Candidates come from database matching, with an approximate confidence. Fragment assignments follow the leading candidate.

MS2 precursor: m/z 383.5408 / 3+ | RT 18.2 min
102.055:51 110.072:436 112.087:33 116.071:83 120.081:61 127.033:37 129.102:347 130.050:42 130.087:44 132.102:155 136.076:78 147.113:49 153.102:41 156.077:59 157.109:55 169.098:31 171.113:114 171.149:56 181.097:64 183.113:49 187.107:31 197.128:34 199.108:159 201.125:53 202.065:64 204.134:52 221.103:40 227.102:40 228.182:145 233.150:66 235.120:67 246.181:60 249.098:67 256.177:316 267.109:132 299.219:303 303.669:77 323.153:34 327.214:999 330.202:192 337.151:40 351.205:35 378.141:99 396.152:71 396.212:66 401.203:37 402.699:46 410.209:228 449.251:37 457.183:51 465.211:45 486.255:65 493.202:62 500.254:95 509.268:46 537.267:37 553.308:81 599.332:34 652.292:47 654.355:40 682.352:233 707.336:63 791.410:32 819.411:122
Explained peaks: 102.055: imm. E, 110.072: imm. H, 112.087: imm. R-NH3, 120.081: b2-NH3 2+, 132.102: y1, 169.098: internal-AP, 171.113: internal-VA, 181.097: internal-PT-H2O, 199.108: internal-PT, 227.102: internal-PE, 228.182: a2, 233.150: y2, 235.120: internal-HP, 249.098: internal-EH-H2O, 256.177: b2, 267.109: internal-EH, 299.219: a3, 327.214: b3, 330.202: y3, 378.141: internal-EEH-H2O, 396.152: internal-EEH, 401.203: b7-H2O 2+, 402.699: y7-H2O 2+, 410.209: b7 2+, 449.251: y4-H2O, 465.211: internal-EHPT, 493.202: internal-PEEH, 500.254: b9-H2O 2+, 553.308: b5, 654.355: a6, 682.352: b6, 707.336: y6-H2O, 791.410: a7, 819.411: b7
Candidate sequences:
1. RVAPEEHPTL: confident, 99%
Modifications: none; Elemental formula: C50H81N15O16; Calculated mass: 1147.5986 Da; Intensity explained: 72%; Cleavages seen: 7 of 9; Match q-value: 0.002; Source protein: Skeletal muscle alpha-actin (Q6TKP3); Residues: 97-106; Observed mass: 1147.601 Da; Order not shown by the fragments: R1-V2, P4-E5

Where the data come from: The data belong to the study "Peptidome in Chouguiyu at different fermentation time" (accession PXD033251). Taxon: Siniperca chuatsi. Fish homogenised in 0.01 M HCl, ethanol precipitation of protein, desalting, lyophilisation, Oasis HLB and MCX cleanup; Easy-nLC 1200 C18 90 min gradient, Q Exactive HF-X positive mode, m/z 350-1500, data-dependent top-20 MS/MS. Conditions of this sample: material: fermented fish (Chouguiyu); treatment: spontaneous fermentation; time: 8 days fermentation; extract: peptide extract (0.01 M HCl, ethanol deproteinised). Enzyme field: none; sample not digested. Fragmentation = HCD.